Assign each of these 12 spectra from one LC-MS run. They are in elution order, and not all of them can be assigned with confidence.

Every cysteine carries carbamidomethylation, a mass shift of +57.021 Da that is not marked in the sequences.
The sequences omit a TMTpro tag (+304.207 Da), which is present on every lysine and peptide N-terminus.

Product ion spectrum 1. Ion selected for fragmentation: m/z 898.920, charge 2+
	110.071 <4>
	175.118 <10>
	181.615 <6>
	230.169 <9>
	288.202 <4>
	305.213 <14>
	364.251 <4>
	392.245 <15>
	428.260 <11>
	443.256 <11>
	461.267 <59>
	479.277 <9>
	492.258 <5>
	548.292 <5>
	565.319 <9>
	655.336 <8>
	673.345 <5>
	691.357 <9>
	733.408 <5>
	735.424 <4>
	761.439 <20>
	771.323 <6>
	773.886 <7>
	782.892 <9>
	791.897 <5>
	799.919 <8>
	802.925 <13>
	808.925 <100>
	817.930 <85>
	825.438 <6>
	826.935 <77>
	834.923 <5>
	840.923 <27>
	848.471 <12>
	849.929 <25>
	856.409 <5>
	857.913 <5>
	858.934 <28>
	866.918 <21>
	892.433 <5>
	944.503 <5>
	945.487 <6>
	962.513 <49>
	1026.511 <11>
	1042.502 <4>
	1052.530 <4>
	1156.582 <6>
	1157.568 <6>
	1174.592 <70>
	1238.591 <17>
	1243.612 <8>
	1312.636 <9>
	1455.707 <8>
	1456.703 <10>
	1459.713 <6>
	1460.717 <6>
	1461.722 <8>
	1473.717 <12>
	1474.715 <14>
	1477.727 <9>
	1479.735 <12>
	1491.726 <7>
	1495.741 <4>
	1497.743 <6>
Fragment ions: 175.118 y1 +R; 288.202 y2 +L; 492.258 y4 +GM[Oxidation]; 825.438 y7 +PVH; 1026.511 y9 +NS; 1238.591 y11 +PD; 392.245 b1 +S; 771.323 b4 +S[Phospho]PD; 428.260 y4-CH4SO; 565.319 y5-CH4SO; 761.439 y7-CH4SO; 848.471 y8-CH4SO; 962.513 y9-CH4SO; 1174.592 y11-CH4SO; 461.267 b2-H3PO4; 673.345 b4-H3PO4; 364.251 a1; 849.929 precursor-H3PO4 2+; 866.918 precursor-CH4SO 2+; 110.071 imm H; 305.213 whole tag
Potential peptides:
1. SS[Phospho]PDNSPVHGM[Oxidation]LR - 99%

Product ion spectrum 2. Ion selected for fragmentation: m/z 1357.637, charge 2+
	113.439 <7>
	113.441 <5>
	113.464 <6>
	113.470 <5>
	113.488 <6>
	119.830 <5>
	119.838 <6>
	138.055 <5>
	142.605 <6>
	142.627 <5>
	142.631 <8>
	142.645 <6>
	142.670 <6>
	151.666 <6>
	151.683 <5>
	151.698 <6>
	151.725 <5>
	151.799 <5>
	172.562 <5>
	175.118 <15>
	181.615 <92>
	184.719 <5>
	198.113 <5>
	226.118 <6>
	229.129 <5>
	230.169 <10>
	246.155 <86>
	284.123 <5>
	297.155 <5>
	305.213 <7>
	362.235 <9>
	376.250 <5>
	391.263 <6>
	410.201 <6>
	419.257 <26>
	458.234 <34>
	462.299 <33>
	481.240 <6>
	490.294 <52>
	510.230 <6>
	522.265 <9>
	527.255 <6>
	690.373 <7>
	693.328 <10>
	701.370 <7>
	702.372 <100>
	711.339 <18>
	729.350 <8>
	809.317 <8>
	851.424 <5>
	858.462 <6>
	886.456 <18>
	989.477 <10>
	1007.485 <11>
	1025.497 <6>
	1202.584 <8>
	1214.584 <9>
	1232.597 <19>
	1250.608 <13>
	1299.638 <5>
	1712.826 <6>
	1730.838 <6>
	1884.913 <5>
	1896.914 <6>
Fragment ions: 175.118 y1 +R; 246.155 y2 +A; 458.234 y4 +PD; 729.350 y7 +PSS; 1025.497 y10 +PAQ; 1250.608 y13 +PGA; 362.235 b1 +G; 419.257 b2 +G; 490.294 b3 +A; 702.372 b5 +PD; 886.456 b7 +PS; 229.129 y2-NH3; 527.255 y5-H2O; 711.339 y7-H2O; 1007.485 y10-H2O; 1232.597 y13-H2O; 1730.838 y19-H3PO4; 391.263 a2; 462.299 a3; 858.462 a7; 226.118 internal QP; 284.123 internal APD; 297.155 internal PAQ; 410.201 internal PSPGA; 481.240 internal PAQPS; 522.265 internal PGAPAQ; 305.213 whole tag
Potential peptides:
1. GGAPDPSPGATAT[Phospho]PGAPAQPSSPDAR - 50%
2. GGAPDPSPGATATPGAPAQPSS[Phospho]PDAR - 25%
3. GGAPDPSPGAT[Phospho]ATPGAPAQPSSPDAR - 10%
Positional isomers that this scan does not fully resolve.

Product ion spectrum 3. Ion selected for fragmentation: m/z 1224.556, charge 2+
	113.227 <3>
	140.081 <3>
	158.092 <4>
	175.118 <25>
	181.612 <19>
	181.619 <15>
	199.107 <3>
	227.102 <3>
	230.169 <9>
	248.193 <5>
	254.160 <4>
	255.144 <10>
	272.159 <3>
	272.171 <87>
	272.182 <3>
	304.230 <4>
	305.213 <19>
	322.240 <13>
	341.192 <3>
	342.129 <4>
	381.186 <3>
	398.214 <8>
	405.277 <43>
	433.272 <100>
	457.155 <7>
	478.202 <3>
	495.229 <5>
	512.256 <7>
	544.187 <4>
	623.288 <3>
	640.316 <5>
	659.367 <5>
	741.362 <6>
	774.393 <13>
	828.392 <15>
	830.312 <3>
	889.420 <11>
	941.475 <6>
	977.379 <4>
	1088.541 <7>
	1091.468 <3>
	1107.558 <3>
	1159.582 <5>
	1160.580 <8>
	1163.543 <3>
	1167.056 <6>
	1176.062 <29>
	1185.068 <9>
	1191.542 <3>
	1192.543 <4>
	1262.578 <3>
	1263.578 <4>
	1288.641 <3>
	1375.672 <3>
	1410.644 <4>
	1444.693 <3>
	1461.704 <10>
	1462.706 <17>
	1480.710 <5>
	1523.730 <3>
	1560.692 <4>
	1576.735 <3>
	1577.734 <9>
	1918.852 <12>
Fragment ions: 175.118 y1 +R; 272.171 y2 +P; 433.272 b1 +Q; 659.367 b3 +PE; 774.393 b4 +D; 889.420 b5 +D; 1191.542 b8 +SSQ; 1262.578 b9 +A; 158.092 y1-NH3; 254.160 y2-H2O; 255.144 y2-NH3; 341.192 y3-H3PO4; 398.214 y4-H3PO4; 512.256 y5-H3PO4; 640.316 y6-H3PO4; 741.362 y7-H3PO4; 828.392 y8-H3PO4; 941.475 y9-H3PO4; 1088.541 y10-H3PO4; 1159.582 y11-H3PO4; 1461.704 y14-H3PO4; 1576.735 y15-H3PO4; 405.277 a1; 1163.543 a8; 199.107 internal PE-CO; 227.102 internal PE; 342.129 internal PED; 457.155 internal PEDD; 544.187 internal PEDDS; 305.213 whole tag; 1192.543 b8 M+1; 1263.578 b9 M+1; 1462.706 y14-H3PO4 M+1
Potential peptides:
1. QPEDDSSQAFISTQNGS[Phospho]PR - 99%

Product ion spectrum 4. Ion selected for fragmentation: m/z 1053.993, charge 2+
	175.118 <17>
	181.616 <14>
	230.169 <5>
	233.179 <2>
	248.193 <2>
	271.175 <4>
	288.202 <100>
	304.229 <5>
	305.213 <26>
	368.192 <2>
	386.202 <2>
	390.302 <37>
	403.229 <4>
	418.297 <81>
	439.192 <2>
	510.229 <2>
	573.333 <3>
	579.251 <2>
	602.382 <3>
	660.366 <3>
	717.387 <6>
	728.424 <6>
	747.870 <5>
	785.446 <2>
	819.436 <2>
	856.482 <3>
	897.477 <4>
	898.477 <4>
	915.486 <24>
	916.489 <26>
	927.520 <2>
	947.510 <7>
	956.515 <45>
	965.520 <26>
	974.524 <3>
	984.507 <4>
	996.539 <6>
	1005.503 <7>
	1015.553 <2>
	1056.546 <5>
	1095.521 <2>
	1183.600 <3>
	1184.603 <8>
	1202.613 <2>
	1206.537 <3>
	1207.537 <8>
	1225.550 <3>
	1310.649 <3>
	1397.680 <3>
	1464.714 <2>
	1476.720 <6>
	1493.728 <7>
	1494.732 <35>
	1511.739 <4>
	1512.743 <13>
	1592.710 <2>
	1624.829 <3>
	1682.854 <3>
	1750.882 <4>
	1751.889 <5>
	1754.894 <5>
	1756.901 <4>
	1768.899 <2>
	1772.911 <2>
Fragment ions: 175.118 y1 +R; 288.202 y2 +I; 403.229 y3 +D; 573.333 y5 +AV; 660.366 y6 +S; 717.387 y7 +G; 915.486 y9 +PT; 418.297 b1 +L; 602.382 b3 +PS; 271.175 y2-NH3; 386.202 y3-NH3; 897.477 y9-H2O; 984.507 y10-H3PO4; 1206.537 y12-H2O; 1207.537 y12-NH3; 1183.600 y13-H3PO4; 728.424 b5-H3PO4; 785.446 b6-H3PO4; 856.482 b7-H3PO4; 927.520 b8-H3PO4; 390.302 a1; 305.213 whole tag; 898.477 y9-H2O M+1; 916.489 y9 M+1
Potential peptides:
1. LPSGS[Phospho]GAAS[Phospho]PTGSAVDIR - 95%

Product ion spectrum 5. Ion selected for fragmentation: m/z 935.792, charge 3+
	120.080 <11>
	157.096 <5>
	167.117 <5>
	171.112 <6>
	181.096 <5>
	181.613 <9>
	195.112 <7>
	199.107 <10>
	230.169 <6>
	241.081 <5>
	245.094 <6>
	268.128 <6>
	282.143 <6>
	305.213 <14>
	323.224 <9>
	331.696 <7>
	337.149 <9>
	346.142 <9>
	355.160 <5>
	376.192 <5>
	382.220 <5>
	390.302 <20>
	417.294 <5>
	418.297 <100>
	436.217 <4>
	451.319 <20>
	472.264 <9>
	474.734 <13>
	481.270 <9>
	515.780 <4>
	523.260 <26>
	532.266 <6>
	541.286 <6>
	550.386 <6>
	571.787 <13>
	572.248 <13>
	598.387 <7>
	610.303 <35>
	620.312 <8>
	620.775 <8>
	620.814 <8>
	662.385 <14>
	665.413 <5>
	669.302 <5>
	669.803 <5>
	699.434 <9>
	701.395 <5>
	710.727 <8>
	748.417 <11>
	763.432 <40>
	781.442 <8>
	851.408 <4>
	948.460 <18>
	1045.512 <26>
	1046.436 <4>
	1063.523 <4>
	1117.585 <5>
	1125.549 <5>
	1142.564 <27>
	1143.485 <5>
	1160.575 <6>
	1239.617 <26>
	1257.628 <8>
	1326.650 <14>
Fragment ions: 376.192 y3 +SNR; 610.303 y5 +PH; 1046.436 y9; 1143.485 y10 +P; 572.248 y10 2+; 620.775 y11 2+ +P; 669.302 y12 2+ +P; 418.297 b1 +I; 662.385 b3 +PM[Oxidation]; 763.432 b4 +T; 851.408 y8-H3PO4; 948.460 y9-H3PO4; 474.734 y9-H3PO4 2+; 1045.512 y10-H3PO4; 523.260 y10-H3PO4 2+; 1142.564 y11-H3PO4; 571.787 y11-H3PO4 2+; 1239.617 y12-H3PO4; 620.312 y12-H3PO4 2+; 1326.650 y13-H3PO4; 598.387 b3-CH4SO; 699.434 b4-CH4SO; 1117.585 b8-H2O; 390.302 a1; 167.117 internal PP-CO; 171.112 internal TP-CO; 181.096 internal TP-H2O; 195.112 internal PP; 199.107 internal TP; 245.094 internal PM[Oxidation]; 282.143 internal SPP; 346.142 internal PM[Oxidation]T; 120.080 imm F; 305.213 whole tag; 620.814 y12-H3PO4 2+ M+1; 669.803 y12 2+ M+1
Potential peptides:
1. IPM[Oxidation]TPTSSFVSPPPPTAS[Phospho]PHSNR - 95%
2. IPM[Oxidation]TPTSSFVSPPPPT[Phospho]ASPHSNR - 5%
Positional isomers that this scan does not fully resolve.

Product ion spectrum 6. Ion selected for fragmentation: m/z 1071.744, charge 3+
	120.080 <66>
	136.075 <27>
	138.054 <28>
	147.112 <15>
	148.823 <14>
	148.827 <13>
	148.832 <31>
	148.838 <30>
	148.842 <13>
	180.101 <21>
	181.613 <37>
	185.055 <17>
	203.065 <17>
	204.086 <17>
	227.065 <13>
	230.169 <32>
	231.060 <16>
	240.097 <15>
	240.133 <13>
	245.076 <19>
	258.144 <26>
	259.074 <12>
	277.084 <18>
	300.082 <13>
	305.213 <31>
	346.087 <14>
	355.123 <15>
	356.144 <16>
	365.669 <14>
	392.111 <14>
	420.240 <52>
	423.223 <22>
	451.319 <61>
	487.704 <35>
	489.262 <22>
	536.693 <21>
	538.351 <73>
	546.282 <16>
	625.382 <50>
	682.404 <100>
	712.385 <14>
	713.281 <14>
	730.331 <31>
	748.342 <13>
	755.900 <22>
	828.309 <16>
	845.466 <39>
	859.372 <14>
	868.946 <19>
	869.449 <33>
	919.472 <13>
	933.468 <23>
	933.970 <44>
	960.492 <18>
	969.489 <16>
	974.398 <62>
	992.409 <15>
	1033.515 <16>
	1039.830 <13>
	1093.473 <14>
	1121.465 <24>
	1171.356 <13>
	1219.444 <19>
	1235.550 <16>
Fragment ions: 451.319 y1 +K; 538.351 y2 +S; 625.382 y3 +S; 682.404 y4 +G; 845.466 y5 +Y; 960.492 y6 +D; 420.240 b1 +D; 489.262 b2-H3PO4; 546.282 b3-H3PO4; 713.281 b4-H3PO4; 828.309 b5-H3PO4; 1219.444 b8-H3PO4; 346.087 internal DDD; 392.111 internal M[Oxidation]ED; 120.080 imm F; 136.075 imm Y; 305.213 whole tag
Potential peptides:
1. DS[Phospho]GS[Phospho]DEDFLM[Oxidation]EDDDDSDYGSSK - 65%
2. DS[Phospho]GSDEDFLM[Oxidation]EDDDDS[Phospho]DYGSSK - 30%
Positional isomers that this scan does not fully resolve.

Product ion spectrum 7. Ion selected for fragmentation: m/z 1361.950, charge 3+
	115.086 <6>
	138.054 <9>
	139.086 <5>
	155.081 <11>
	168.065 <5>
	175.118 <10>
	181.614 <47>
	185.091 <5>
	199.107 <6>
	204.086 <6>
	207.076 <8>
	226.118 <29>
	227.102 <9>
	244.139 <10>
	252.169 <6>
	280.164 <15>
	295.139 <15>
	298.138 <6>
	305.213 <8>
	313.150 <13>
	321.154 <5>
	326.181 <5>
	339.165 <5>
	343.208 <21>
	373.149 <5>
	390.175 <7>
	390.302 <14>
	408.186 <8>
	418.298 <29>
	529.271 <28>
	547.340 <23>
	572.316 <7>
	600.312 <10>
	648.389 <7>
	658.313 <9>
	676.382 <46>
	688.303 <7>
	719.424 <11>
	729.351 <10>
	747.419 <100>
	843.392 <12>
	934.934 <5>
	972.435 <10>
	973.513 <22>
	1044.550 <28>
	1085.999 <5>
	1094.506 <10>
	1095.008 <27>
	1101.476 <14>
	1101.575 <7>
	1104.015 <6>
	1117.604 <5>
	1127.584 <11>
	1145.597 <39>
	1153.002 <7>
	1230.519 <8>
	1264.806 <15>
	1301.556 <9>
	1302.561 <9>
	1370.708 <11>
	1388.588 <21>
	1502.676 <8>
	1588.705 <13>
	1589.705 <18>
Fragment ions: 175.118 y1 +R; 418.298 b1 +I; 547.340 b2 +E; 676.382 b3 +E; 747.419 b4 +A; 973.513 b6 +PE; 1044.550 b7 +A; 1145.597 b8 +T; 1370.708 b10 +PQ; 244.139 y2-H3PO4; 343.208 y3-H3PO4; 529.271 y5-H3PO4; 658.313 y6-H3PO4; 729.351 y7-H3PO4; 843.392 y8-H3PO4; 972.435 y9-H3PO4; 1101.476 y10-H3PO4; 1230.519 y11-H3PO4; 1301.556 y12-H3PO4; 1388.588 y13-H3PO4; 1588.705 y15-H3PO4; 1127.584 b8-H2O; 390.302 a1; 648.389 a3; 719.424 a4; 1117.604 a8; 155.081 internal PG; 185.091 internal PS; 199.107 internal TP; 226.118 internal PQ; 227.102 internal PE; 295.139 internal QPS-H2O; 298.138 internal EAP; 313.150 internal QPS; 339.165 internal PGPS; 305.213 whole tag; 1302.561 y12-H3PO4 M+1; 1589.705 y15-H3PO4 M+1
Potential peptides:
1. IEEAPEATPQPSQPGPSS[Phospho]PISLSAEEENAEGEVS[Phospho]R - 55%
2. IEEAPEATPQPS[Phospho]QPGPSSPISLSAEEENAEGEVS[Phospho]R - 25%
3. IEEAPEATPQPSQPGPS[Phospho]SPISLSAEEENAEGEVS[Phospho]R - 20%
Positional isomers that this scan does not fully resolve.

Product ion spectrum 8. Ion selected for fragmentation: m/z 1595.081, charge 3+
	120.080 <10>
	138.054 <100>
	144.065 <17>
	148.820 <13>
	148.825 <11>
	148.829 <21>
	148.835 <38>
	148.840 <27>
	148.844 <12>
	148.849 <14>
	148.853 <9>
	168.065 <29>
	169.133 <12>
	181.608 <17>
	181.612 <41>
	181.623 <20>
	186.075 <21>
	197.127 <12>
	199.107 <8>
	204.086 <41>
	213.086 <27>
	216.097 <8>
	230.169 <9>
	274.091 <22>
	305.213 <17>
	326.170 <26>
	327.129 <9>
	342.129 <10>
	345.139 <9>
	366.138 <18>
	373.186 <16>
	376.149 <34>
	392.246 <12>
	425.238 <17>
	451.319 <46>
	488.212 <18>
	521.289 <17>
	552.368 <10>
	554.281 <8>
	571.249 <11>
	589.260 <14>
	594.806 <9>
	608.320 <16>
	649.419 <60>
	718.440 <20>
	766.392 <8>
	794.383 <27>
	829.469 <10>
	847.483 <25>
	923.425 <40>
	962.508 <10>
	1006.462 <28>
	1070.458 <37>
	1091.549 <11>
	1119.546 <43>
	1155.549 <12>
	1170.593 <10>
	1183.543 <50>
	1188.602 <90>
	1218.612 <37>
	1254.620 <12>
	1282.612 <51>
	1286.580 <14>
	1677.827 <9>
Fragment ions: 451.319 y1 +K; 552.368 y2 +T; 649.419 y3 +P; 1286.580 y8; 392.246 b1 +S; 521.289 b2 +E; 608.320 b3 +S; 794.383 b5 +GE; 923.425 b6 +E; 1070.458 b7 +M[Oxidation]; 1183.543 b8 +L; 1282.612 b9 +V; 718.440 y4-H3PO4; 847.483 y5-H3PO4; 962.508 y6-H3PO4; 1091.549 y7-H3PO4; 1188.602 y8-H3PO4; 594.806 y8-H3PO4 2+; 1006.462 b7-CH4SO; 1119.546 b8-CH4SO; 1218.612 b9-CH4SO; 766.392 a5; 1155.549 a8; 1254.620 a9; 326.170 internal PVE; 327.129 internal QDT-H2O; 342.129 internal PED; 345.139 internal QDT; 373.186 internal PFQ; 376.149 internal PDY; 425.238 internal PVEV; 488.212 internal PFQD; 554.281 internal PVEVE; 589.260 internal PFQDT; 120.080 imm F; 305.213 whole tag
Potential peptides:
1. SESGEEM[Oxidation]LVPFQDTPVEVEQNTELPDYLPEDES[Phospho]PTK - 90%

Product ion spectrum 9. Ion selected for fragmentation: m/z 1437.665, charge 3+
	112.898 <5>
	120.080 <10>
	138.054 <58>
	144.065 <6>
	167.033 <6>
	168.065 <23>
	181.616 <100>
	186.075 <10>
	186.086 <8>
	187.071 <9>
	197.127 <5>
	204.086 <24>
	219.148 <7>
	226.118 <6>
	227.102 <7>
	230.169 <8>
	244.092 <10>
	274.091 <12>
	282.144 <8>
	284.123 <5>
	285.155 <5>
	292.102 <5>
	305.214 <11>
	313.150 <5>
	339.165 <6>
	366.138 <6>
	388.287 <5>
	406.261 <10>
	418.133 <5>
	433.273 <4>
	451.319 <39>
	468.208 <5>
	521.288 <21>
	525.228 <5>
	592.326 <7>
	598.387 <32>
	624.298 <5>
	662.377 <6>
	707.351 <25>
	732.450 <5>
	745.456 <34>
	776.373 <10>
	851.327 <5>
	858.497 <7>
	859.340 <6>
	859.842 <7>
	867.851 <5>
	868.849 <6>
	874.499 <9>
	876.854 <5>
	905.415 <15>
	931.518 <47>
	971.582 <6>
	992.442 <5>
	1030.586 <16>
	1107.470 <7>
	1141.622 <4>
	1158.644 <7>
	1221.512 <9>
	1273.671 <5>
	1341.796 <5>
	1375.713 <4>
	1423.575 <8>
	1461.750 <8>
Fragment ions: 451.319 y1 +K; 598.387 y2 +F; 745.456 y3 +F; 874.499 y4 +E; 931.518 y5 +G; 1030.586 y6 +V; 1158.644 y7 +Q; 1273.671 y8 +D; 1461.750 y10 +ST; 406.261 b1 +T; 521.288 b2 +D; 592.326 b3 +A; 707.351 b4 +D; 1141.622 y7-NH3; 776.373 b5-H3PO4; 905.415 b6-H3PO4; 992.442 b7-H3PO4; 1107.470 b8-H3PO4; 1221.512 b9-H3PO4; 1423.575 b11-H3PO4; 186.086 internal QG; 187.071 internal DA; 244.092 internal DQ; 285.155 internal VQG; 120.080 imm F; 305.214 whole tag
Potential peptides:
1. TDADS[Phospho]ESDNSDNNTIFVQGLGEGVSTDQVGEFFK - 75%
2. TDADSES[Phospho]DNSDNNTIFVQGLGEGVSTDQVGEFFK - 20%
Positional isomers that this scan does not fully resolve.

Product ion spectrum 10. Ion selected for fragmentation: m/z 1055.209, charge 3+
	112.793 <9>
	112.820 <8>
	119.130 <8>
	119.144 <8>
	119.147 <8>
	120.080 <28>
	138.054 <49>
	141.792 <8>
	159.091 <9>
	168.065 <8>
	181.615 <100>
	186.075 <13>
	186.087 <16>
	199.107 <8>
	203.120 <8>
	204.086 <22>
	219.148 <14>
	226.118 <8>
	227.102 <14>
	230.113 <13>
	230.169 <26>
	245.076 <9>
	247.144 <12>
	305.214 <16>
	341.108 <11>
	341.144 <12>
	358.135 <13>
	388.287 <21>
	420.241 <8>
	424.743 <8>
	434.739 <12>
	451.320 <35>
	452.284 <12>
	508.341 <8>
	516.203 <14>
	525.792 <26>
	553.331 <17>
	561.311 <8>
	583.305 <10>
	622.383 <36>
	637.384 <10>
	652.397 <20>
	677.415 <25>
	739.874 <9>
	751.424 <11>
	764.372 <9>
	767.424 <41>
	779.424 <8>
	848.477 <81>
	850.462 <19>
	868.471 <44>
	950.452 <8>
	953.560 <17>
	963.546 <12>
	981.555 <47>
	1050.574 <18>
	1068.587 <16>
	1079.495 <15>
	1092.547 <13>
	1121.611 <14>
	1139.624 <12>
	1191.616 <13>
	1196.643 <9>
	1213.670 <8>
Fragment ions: 451.320 y1 +K; 622.383 y3 +GN; 751.424 y4 +E; 848.477 y5 +P; 424.743 y5 2+; 1092.547 y7 +ED; 1191.616 y8 +V; 452.284 b1 +F; 553.331 b2 +T; 652.397 b3 +V; 767.424 b4 +D; 868.471 b5 +T; 981.555 b6 +I; 1068.587 b7 +S; 1139.624 b8 +A; 1196.643 b9 +G; 850.462 b5-H2O; 963.546 b6-H2O; 1050.574 b7-H2O; 1121.611 b8-H2O; 953.560 a6; 186.087 internal GQ; 199.107 internal PE-CO; 219.148 internal VF-CO; 227.102 internal PE; 245.076 internal ED; 247.144 internal VF; 358.135 internal GQGD; 120.080 imm F; 305.214 whole tag
Potential peptides:
1. FTVDTISAGQGDVMVFVEDPEGNK - 99%

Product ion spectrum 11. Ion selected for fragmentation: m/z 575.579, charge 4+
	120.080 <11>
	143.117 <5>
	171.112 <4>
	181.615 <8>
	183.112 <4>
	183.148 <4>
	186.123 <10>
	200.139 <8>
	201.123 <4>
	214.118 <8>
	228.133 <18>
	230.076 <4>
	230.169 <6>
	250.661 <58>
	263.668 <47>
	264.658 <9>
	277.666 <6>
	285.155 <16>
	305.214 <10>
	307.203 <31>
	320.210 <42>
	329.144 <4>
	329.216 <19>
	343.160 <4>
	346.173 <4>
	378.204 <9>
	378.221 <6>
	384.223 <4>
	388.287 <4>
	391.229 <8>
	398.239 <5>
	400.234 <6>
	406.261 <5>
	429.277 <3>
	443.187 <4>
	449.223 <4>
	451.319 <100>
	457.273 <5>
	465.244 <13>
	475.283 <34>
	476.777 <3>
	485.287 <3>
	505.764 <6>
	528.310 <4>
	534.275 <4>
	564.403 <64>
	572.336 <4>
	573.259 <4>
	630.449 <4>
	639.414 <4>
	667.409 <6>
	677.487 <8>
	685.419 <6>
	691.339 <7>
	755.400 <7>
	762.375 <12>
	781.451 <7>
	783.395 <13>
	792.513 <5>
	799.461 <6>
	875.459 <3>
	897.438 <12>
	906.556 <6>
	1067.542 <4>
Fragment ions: 451.319 y1 +K; 564.403 y2 +L; 677.487 y3 +L; 792.513 y4 +D; 906.556 y5 +N; 406.261 b1 +T; 573.259 b2 +S[Phospho]; 783.395 b4 +PI; 897.438 b5 +N; 1067.542 b7 +LG; 475.283 b2-H3PO4; 572.336 b3-H3PO4; 685.419 b4-H3PO4; 799.461 b5-H3PO4; 755.400 a4; 285.155 internal NLG; 329.144 internal VND; 343.160 internal NDL; 384.223 internal GLNV; 398.239 internal INLG; 443.187 internal NVND; 305.214 whole tag
Potential peptides:
1. TS[Phospho]PINLGLNVNDLLK - 99%

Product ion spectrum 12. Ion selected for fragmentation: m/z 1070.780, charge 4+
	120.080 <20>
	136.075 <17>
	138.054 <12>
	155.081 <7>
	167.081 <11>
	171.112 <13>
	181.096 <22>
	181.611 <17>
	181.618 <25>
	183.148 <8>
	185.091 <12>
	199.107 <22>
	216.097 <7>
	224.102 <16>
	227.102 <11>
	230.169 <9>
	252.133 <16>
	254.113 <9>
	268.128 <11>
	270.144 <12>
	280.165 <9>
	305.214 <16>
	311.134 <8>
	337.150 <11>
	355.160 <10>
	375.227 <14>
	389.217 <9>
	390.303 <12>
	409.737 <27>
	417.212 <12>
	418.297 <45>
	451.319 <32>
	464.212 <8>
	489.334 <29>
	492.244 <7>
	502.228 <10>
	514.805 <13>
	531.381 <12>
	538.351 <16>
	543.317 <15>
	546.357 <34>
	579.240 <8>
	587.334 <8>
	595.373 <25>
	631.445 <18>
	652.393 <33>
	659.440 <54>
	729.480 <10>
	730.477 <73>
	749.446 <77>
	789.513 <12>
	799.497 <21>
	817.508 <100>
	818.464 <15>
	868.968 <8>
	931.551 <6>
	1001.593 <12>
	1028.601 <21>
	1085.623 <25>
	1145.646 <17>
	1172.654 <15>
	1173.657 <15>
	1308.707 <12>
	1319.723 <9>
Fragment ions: 451.319 y1 +K; 538.351 y2 +S; 595.373 y3 +G; 652.393 y4 +G; 749.446 y5 +P; 375.227 y5 2+; 418.297 b1 +L; 489.334 b2 +A; 546.357 b3 +G; 659.440 b4 +L; 730.477 b5 +A; 817.508 b6 +S; 1001.593 b8 +PS; 1145.646 b10 +SG; 1308.707 b11 +Y; 818.464 y6-H3PO4; 409.737 y6-H3PO4 2+; 931.551 y7-H3PO4; 1028.601 y8-H3PO4; 514.805 y8-H3PO4 2+; 1085.623 y9-H3PO4; 543.317 y9-H3PO4 2+; 1172.654 y10-H3PO4; 1319.723 y11-H3PO4; 799.497 b6-H2O; 390.303 a1; 631.445 a4; 789.513 a6; 155.081 internal GP; 167.081 internal SP-H2O; 171.112 internal GL; 181.096 internal TP-H2O; 185.091 internal SP; 199.107 internal TP; 216.097 internal SQ; 252.133 internal PTA-H2O; 270.144 internal PTA; 417.212 internal FPTA; 579.240 internal PSSGYS; 120.080 imm F; 136.075 imm Y; 305.214 whole tag; 1173.657 y10-H3PO4 M+1
Potential peptides:
1. LAGLASPSSGYSSQSETPTSSFPTAFFSGPLS[Phospho]PGGSK - 99%

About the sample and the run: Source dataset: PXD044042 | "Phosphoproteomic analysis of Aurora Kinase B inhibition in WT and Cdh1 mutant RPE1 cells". The sample under study is from Homo sapiens. Urea lysis, reduction/alkylation, LysC/trypsin digestion, TMT16 labelling, pooling, Fe-NTA phosphopeptide enrichment, StageTip desalting; hrMS2 on Orbitrap Eclipse (flow-through fractionated by basic reverse phase for RTS-SPS-MS3). Recorded for this sample: strain: RPE1; material: cells; tmt mix: wild type and Cdh1 mutant, barasertib and untreated. The protease here was trypsin. The spectra come from Orbitrap Eclipse, and fragmentation was by HCD.